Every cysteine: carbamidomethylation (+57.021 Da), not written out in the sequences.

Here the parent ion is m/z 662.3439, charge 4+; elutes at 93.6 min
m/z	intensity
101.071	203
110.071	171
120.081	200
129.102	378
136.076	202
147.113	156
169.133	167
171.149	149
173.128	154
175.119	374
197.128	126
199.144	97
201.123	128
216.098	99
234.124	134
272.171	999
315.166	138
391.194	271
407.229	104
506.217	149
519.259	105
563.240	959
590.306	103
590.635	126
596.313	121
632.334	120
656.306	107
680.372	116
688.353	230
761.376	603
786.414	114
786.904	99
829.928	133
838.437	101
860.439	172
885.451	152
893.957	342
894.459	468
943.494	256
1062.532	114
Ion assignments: 101.071 = immonium Q | 110.071 = immonium H | 120.081 = immonium F | 136.076 = immonium Y | 169.133 = int PV-CO | 171.149 = int VV-CO | 173.128 = int LS-CO | 175.119 = y1 | 197.128 = int PV | 199.144 = int VV | 201.123 = int LS | 216.098 = int SQ | 315.166 = b3 | 391.194 = y3 | 506.217 = y4 | 519.259 = b5 | 563.240 = y5 | 596.313 = b16³⁺ | 632.334 = b6 | 688.353 = b12²⁺ | 761.376 = y7 | 786.414 = b14²⁺ | 786.904 = b14²⁺+i | 829.928 = b15²⁺ | 860.439 = y8 | 885.451 = b16-NH3²⁺ | 893.957 = b16²⁺ | 894.459 = b16²⁺+i | 943.494 = b17²⁺
Proposed peptide: KDAGFLSYKDHLPVSQVVVGDTDR
Chance of being right: 99%
Elemental formula: C117H184N32O38
Mass error: +0.6 ppm
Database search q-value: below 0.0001
Order not shown by the fragments: K1-A3, G4-F5, S7-L12, P13-V14, T22-D23

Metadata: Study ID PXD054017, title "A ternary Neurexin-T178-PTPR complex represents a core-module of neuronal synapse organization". The study's record names Mus musculus and Rattus norvegicus. Proteins were proteolysed with trypsin. Peptide fragmentation: HCD.